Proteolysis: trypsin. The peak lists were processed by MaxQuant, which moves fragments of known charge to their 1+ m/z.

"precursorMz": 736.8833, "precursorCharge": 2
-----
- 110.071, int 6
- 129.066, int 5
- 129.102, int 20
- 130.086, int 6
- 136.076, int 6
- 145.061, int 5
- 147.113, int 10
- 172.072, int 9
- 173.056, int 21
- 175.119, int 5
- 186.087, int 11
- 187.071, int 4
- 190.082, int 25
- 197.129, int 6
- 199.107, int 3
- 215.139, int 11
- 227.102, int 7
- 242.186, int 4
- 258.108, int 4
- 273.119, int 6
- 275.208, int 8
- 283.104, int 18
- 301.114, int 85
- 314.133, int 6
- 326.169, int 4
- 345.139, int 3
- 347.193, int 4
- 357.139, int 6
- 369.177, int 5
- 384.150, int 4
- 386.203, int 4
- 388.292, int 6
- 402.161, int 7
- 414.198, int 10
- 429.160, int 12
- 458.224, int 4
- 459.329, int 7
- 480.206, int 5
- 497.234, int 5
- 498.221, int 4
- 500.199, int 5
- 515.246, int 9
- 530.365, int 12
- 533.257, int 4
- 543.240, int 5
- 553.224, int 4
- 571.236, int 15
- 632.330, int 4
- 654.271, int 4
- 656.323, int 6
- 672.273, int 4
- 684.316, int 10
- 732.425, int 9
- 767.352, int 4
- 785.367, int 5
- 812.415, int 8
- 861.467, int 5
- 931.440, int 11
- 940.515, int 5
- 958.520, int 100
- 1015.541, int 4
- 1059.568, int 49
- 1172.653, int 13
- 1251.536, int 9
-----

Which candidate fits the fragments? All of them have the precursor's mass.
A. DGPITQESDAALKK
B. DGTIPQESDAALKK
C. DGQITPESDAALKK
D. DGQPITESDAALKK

(C)

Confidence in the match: 99%
Annotation: 147.113 y_1, 275.208 y_2, 388.292 y_3, 459.329 y_4, 530.365 y_5, 732.425 y_7, 861.467 y_8, 958.520 y_9, 1059.568 y_10, 1172.653 y_11, 173.056 b_2, 301.114 b_3, 414.198 b_4, 515.246 b_5, 129.102 y_1-H2O, 130.086 y_1-NH3, 940.515 y_9-H2O, 283.104 b_3-H2O, 497.234 b_5-H2O, 498.221 b_5-NH3, 145.061 a_2, 273.119 a_3, 386.203 a_4, 186.087 internal-GQ, 187.071 internal-DA, 197.129 internal-IT-H2O, 199.107 internal-TP, 215.139 internal-IT, 227.102 internal-PE, 242.186 internal-LK, 258.108 internal-DAA, 314.133 internal-PES, 345.139 internal-SDAA, 429.160 internal-PESD, 500.199 internal-PESDA, 571.236 internal-PESDAA